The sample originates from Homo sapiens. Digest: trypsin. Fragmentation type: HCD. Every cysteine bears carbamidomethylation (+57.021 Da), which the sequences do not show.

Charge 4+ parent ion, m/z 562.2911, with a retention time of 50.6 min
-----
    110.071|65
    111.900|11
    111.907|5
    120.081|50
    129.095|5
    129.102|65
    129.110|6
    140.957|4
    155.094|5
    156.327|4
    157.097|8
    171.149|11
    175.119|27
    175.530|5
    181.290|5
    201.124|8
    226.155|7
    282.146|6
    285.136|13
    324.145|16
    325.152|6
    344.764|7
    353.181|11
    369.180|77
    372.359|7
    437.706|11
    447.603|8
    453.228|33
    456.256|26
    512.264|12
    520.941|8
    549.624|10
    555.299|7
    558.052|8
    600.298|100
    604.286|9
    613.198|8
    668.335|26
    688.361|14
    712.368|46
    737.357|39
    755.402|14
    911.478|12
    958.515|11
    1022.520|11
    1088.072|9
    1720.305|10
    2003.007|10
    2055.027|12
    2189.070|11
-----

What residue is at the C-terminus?
Arginine (R).

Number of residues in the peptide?
It has 17 residues.

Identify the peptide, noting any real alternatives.
SPLREEAKKFWHHFMFR - 99%

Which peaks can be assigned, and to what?
y4 600.298; y5++ 369.180; immonium H 110.071; immonium F 120.081; b6 712.368; y5 737.357; y3 453.228; y1 175.119; b8++ 456.256; y9++ 668.335; WH internal 324.145; b12++ 755.402; HF internal 285.136; b8 911.478; y11+++ 512.264; b16-NH3 2055.027; y6++ 437.706; y15-H2O++ 1022.520; b13+++ 549.624; y8++ 604.286; a2 157.097

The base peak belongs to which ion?
The ion y4 accounts for m/z 600.298: the last 4 residues (FMFR), charge 1+.

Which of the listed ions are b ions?
b6, b8, b12 and b13.

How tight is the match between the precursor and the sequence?
theoretical_mz=562.2915; error=-0.6 ppm.